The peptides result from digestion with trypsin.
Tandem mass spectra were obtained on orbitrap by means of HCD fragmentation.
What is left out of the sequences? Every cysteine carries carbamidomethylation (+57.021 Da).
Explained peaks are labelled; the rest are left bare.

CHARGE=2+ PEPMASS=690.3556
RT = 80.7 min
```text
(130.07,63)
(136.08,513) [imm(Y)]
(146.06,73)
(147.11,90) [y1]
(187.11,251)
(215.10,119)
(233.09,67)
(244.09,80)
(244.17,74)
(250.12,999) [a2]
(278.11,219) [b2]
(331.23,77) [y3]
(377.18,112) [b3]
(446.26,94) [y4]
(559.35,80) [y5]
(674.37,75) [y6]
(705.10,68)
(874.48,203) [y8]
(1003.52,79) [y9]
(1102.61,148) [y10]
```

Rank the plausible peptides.
NYVESLDIDALK
Posterior probability: 99%

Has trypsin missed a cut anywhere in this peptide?
Missed sites: 0.

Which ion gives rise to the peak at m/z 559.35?
m/z 559.35 is assigned as y5, that is, the last 5 residues (IDALK), charge 1+.

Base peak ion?
m/z: 250.12 | Ion: a2 | Description: the first 2 residues (NY), charge 1+, minus CO

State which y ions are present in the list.
y1, y3, y4, y5, y6, y8, y9 and y10.